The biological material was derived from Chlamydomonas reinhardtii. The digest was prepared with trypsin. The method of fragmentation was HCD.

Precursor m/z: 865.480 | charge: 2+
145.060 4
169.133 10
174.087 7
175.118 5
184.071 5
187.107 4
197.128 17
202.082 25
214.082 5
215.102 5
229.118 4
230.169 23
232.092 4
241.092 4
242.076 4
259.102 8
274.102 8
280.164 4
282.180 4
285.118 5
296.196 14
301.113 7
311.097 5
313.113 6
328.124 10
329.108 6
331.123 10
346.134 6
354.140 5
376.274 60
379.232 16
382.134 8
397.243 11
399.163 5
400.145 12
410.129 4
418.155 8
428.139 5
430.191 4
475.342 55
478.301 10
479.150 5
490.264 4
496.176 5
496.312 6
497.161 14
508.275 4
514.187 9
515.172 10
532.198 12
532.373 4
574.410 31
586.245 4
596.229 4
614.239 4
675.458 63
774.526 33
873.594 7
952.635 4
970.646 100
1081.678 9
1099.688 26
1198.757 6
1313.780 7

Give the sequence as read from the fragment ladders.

With m/z 865.480 and charge 2+, the precursor has a neutral mass of 1728.945 Da.

In the y series, reading runs from the C-terminus and begins at water plus a proton (19.018):
y1 376.274: +357.256 = K(+229.16)
y2 475.342: +99.068 = V
y3 574.410: +99.068 = V
y4 675.458: +101.048 = T
y5 774.526: +99.068 = V
y6 873.594: +99.068 = V
y7 970.646: +97.052 = P
y8 1099.688: +129.042 = E
y9 1198.757: +99.069 = V
y10 1313.780: +115.023 = D
Gap between the last y ion and the whole peptide (MH+): 416.17 = a stretch that the mass alone does not identify

Series: b; read from: N-terminus; start: a proton (1.007):
b2 202.082: +201.075 = a gap (could be N + S, in either order)
b3 259.102: +57.020 = G
b4 346.134: +87.032 = S
b ion 532.198: +186.064 = a gap (could be W, or A + D, or E + G, in either order)

Joining the ladders at b 346.134 and y 1313.780: 71.05 = A

Result: [gap 201.075]GSADVEPVVTVVK[+229.1629], incomplete where a mass is shown.

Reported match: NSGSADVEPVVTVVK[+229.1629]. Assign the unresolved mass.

- NS: calculated 201.075, observed 201.075
Whole peptide: calculated 1728.946 Da, measured 1728.945.

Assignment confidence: firm, 99%
What each peak is: 145.06 is int. SG, 169.13 is int. PV-CO, 174.09 is a2, 184.07 is b2-H2O, 187.11 is int. DV-CO, 197.13 is int. PV, 202.08 is b2, 214.08 is int. SGS-H2O, 215.10 is int. DV, 229.12 is int. VE, 230.17 is intact tag, 232.09 is int. SGS, 241.09 is b3-H2O, 242.08 is b3-NH3, 259.10 is b3, 274.10 is int. SAD, 296.20 is int. PVV, 328.12 is b4-H2O, 329.11 is b4-NH3, 331.12 is int. GSAD, 346.13 is b4, 376.27 is y1, 397.24 is int. PVVT, 399.16 is b5-H2O, 400.15 is b5-NH3, 475.34 is y2, 496.31 is int. PVVTV, 514.19 is b6-H2O, 515.17 is b6-NH3, 532.20 is b6, 574.41 is y3, 614.24 is b7-NH3, 675.46 is y4, 774.53 is y5, 873.59 is y6, 952.64 is y7-H2O, 970.65 is y7, 1081.68 is y8-H2O, 1099.69 is y8, 1198.76 is y9, 1313.78 is y10